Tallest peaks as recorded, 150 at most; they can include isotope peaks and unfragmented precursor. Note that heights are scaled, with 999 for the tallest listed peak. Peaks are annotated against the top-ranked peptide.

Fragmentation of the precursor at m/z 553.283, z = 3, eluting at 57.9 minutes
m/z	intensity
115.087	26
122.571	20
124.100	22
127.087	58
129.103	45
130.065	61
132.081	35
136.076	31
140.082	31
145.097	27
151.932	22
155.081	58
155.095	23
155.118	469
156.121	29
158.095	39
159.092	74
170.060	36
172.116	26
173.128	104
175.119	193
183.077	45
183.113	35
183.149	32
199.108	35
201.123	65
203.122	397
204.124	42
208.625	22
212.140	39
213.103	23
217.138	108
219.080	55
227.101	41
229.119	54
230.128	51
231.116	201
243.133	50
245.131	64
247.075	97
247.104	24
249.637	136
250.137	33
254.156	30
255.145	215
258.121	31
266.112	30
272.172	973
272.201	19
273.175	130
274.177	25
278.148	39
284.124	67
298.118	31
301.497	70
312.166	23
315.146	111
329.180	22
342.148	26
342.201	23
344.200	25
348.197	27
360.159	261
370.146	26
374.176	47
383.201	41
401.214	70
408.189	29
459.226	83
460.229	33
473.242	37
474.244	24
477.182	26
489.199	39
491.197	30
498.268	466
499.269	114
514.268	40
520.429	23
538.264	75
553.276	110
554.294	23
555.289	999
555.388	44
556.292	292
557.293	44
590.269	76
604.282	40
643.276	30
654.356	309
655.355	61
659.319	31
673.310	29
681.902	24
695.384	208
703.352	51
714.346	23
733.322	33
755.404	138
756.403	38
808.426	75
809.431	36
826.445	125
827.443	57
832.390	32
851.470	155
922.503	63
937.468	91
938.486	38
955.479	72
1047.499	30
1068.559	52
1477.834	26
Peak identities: 175.119 y1 +R, 272.172 y2 +P, 401.214 y3 +E, 498.268 y4 +P, 249.637 y4^2, 555.289 y5 +G, 278.148 y5^2, 654.356 y6 +V, 755.404 y7 +T, 826.445 y8 +A, 955.479 y9 +E, 1068.559 y10 +L, 231.116 b2 +VM, 344.200 b3 +L, 459.226 b4 +D, 590.269 b5 +M, 703.352 b6 +L, 832.390 b7 +E, 158.095 y1-17, 255.145 y2-17, 383.201 y3-18, 538.264 y5-17, 808.426 y8-18, 937.468 y9-18, 213.103 b2-18, 203.122 a2, 127.087 int GP-28, 155.081 int GP, 173.128 int TV-28, 183.113 int TV-18, 199.108 int PE-28, 201.123 int TV, 217.138 int ML-28, 219.080 int DM-28, 227.101 int PE, 229.119 int LD, 243.133 int LE, 245.131 int ML, 247.075 int DM, 266.112 int GPE-18, 284.124 int GPE, 329.180 int ATVG, 360.159 int MLD, 374.176 int MLE, 473.242 int LDML, 489.199 int DMLE, 491.197 int MLDM, 204.124 a2 M+1, 250.137 y4^2 M+1, 273.175 y2 M+1, 274.177 y2 M+2, 460.229 b4 M+1, 474.244 int LDML M+1, 499.269 y4 M+1, 556.292 y5 M+1, 557.293 y5 M+2, 655.355 y6 M+1, 756.403 y7 M+1, 809.431 y8-18 M+1, 827.443 y8 M+1
Sequence: VMLDMLEATVGPEPR (prob. 99%)
Modifications: none; Elemental formula: C71H120N18O23S2; Explained intensity: 73%; Protein: Class I SAM-dependent methyltransferase (OGH68_24605, A0ABY6II33); Taxon: Streptomyces peucetius; Precursor neutral mass: 1656.827 Da; Order not fixed by the main ion series: V1-M2

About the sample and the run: The sample originates from Streptomyces peucetius subsp. caesius. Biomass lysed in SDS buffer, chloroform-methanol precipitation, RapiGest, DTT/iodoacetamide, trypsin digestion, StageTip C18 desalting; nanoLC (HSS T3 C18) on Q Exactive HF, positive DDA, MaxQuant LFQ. Digestion: trypsin. Note that the data were acquired on Q Exactive HF with HCD fragmentation.